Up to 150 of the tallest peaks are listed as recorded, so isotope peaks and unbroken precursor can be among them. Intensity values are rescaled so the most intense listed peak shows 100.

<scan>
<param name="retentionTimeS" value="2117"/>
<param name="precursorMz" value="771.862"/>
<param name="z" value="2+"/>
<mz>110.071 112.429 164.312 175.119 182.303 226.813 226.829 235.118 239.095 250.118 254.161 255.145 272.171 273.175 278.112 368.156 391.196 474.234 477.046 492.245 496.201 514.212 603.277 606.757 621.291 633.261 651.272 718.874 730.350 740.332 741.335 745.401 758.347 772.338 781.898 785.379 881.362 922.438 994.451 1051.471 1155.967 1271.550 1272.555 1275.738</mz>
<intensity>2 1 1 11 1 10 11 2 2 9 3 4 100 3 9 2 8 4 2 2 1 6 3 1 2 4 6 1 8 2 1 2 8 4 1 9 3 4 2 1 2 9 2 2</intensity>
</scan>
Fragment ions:
y1: 175.119
y2: 272.171
y7: 785.379
y8: 922.438
y9: 1051.471
b2: 278.112
b3: 391.196
b4: 492.245
b5: 621.291
b6: 758.347
b11: 1271.550
y2-H2O: 254.161
y2-NH3: 255.145
b4-H2O: 474.234
b5-H2O: 603.277
b6-H2O: 740.332
a2: 250.118
a6: 730.350
internal HP: 235.118
internal TEH: 368.156
internal PEATD: 514.212
imm H: 110.071
y2 M+1: 273.175
b6-H2O M+1: 741.335
b11 M+1: 1272.555
Best candidate: NYLTEHPEATDPR, probability 99%
Molecular formula: C66H99N19O24; Calculated mass: 1541.7110 Da; Measured neutral mass: 1541.709 Da; Residues the ladder does not order: N1-Y2, P7-D11

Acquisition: Protease used: trypsin. Measured on Orbitrap Fusion Lumos.